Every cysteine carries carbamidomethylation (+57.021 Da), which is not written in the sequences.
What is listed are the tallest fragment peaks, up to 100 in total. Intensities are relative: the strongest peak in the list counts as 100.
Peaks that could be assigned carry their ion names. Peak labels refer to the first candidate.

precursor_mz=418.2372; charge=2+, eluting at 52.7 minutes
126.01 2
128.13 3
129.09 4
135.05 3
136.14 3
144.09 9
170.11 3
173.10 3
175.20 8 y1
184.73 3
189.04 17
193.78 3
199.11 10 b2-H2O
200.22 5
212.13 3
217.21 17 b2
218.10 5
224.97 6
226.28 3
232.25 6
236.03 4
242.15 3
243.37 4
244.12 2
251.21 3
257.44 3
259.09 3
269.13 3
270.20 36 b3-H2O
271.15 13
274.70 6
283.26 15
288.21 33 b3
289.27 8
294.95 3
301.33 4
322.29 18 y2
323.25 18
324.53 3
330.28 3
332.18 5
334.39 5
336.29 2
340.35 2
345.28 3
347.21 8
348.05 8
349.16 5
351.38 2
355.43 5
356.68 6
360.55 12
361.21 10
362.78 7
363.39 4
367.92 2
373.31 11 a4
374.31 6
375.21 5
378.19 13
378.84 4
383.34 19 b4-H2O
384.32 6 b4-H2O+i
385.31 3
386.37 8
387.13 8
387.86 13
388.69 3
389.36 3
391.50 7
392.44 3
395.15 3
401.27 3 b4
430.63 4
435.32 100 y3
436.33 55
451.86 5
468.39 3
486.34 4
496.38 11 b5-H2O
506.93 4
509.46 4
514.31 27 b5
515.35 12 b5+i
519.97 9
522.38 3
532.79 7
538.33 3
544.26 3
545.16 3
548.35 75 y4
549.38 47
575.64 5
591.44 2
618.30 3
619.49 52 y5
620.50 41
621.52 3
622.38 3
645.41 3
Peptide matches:
1. DTALLFR (0.99)
Share of listed intensity explained: 44%
Cleavages seen: 5 of 6
Measured neutral mass: 834.460 Da
Residues whose order the peaks leave open: D1-T2

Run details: The sample is from Sus scrofa domesticus. Experimental condition: strain: Pietrain; material: ejaculated spermatozoa; health: mature fertile; fraction: gel band 3; extract: SDS extraction, SDS-PAGE in-gel tryptic digest. For digestion, trypsin was used. Instrument = LTQ Orbitrap Velos; fragmentation = CID. Fragments were measured at unit resolution, so match them within 0.5 m/z.